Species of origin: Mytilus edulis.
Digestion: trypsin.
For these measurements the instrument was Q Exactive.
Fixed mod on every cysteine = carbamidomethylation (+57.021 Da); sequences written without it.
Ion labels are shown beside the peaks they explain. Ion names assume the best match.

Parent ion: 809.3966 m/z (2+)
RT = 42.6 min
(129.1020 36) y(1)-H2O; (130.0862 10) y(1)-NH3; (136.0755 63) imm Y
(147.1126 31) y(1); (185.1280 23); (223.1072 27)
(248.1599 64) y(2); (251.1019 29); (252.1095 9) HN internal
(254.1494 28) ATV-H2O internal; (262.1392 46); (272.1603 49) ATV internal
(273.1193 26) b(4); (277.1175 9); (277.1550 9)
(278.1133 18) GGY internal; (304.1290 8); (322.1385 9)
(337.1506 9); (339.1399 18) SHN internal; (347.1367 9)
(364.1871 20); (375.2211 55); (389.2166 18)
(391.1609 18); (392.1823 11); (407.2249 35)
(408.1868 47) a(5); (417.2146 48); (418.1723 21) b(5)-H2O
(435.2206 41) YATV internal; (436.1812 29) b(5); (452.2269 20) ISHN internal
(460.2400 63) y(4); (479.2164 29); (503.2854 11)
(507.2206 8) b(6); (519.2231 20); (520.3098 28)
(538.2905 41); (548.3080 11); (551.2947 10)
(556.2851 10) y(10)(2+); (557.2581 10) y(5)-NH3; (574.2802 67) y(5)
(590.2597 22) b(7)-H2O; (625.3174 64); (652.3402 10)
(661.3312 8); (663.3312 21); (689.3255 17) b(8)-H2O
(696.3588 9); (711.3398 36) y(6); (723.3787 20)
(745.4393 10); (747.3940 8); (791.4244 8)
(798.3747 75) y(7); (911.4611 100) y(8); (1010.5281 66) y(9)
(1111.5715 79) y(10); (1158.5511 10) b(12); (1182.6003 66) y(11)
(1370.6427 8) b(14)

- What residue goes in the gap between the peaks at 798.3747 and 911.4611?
  The step is 113.0864; leucine or isoleucine (L/I) has residue mass 113.0841 and matches it.

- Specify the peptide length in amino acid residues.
  16 amino acid residues.

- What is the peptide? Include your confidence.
  1. ASGGYATVISHNPDTK - 0.99